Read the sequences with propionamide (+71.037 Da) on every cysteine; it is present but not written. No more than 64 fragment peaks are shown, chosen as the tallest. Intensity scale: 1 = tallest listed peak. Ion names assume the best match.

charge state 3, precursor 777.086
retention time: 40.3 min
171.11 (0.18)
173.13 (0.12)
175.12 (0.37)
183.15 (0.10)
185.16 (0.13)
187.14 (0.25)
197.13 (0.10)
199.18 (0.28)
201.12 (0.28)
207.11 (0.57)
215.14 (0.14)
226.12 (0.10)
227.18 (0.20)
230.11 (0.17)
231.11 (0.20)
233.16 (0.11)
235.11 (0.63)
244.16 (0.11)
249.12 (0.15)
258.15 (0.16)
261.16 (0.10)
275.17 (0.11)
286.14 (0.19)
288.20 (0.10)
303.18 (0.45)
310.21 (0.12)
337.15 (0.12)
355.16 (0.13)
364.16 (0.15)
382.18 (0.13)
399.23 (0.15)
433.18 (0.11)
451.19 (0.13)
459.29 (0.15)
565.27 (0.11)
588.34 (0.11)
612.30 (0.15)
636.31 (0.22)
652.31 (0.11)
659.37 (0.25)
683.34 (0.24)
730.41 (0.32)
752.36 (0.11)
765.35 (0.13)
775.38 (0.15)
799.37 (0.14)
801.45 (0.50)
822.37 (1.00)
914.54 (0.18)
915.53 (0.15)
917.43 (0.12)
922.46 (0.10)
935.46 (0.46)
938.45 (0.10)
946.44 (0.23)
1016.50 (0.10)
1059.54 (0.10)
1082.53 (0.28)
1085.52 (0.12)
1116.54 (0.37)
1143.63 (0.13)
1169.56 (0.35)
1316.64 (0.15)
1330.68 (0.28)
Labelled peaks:
  275.17 y(2) +QK
  459.29 y(4) +AL
  588.34 y(5) +E
  659.37 y(6) +A
  730.41 y(7) +A
  801.45 y(8) +A
  914.54 y(9) +L
  1143.63 y(11) +TQ
  171.11 b(2) +VA
  612.30 b(7)
  683.34 b(8) +A
  258.15 y(2)-NH3
  922.46 b(11)-H2O
Sequence: VAPGAESAVASFVTQLAAAEALQK
Estimated confidence: 90%
Alternative assignments: -
PTMs: none; Calculated mass: 2328.2325 Da; Intensity explained: 19%; Neutral mass: 2328.236 Da; Residues the ladder does not order: V1-A2, P3-S7, V9-V13, T14-Q15, A21-L22, Q23-K24

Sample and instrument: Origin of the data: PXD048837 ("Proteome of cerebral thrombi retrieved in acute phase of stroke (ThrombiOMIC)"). This one is from Homo sapiens. Sample details: material: cerebral thrombus; clinical group: acute ischemic stroke with large vessel occlusion; treatment: mechanical thrombectomy; extract: gel portion 130-40 kDa, in-gel tryptic digest. The digesting enzyme was trypsin. Spectra were recorded on Q Exactive using HCD fragmentation.